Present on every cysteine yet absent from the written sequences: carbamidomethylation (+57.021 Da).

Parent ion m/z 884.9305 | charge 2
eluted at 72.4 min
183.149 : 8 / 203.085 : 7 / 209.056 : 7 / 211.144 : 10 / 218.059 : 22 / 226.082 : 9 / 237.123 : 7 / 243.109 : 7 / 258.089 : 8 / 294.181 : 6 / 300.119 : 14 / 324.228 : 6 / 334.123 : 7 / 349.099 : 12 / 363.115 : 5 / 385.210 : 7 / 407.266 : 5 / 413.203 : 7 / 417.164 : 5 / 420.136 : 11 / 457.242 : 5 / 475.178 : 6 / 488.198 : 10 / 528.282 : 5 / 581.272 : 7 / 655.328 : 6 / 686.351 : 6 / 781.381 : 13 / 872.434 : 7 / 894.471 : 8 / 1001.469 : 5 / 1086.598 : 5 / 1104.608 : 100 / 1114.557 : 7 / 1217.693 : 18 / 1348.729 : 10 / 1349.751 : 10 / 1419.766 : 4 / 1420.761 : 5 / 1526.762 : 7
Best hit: NQPSDILEWSAAYFK (confidence 0.99)
Calculated mass: 1767.8468 Da | Backbone bonds with an ion: 8 of 14 | Protein match: EF-hand domain-containing protein (LMXM_34_4060, E9B6T5) | Position in protein: 39-53 | Organism: Leishmania mexicana
Assignments: y2 294.18 | y3 457.24 | y4 528.28 | y6 686.35 | y7 872.43 | y8 1001.47 | y9 1114.56 | y13 1526.76 | b2 243.11 | b2-NH3 226.08
Looks chimeric with: GCMAMLPLITVSTSMR, 2+, precursor 884.43. Ions: b2 218.06 | b3 349.10 | b4 420.14 | y5 581.27 | y8 894.47 | y10 1104.61 | y11 1217.69 | y12 1348.73 | y13 1419.77

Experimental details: Sample from Leishmania mexicana MHOM/GT/2001/U1103. Sample details: strain: MHOM/GT/2001/U1103 Cas9 T7; material: flagellar skeletons (axonemes) of promastigotes; genotype: parental (Cas9 T7); extract: detergent- and salt-insoluble flagellar skeleton fraction. Peptides were generated by digestion with trypsin. Fragmentation by HCD; spectra measured on Q Exactive.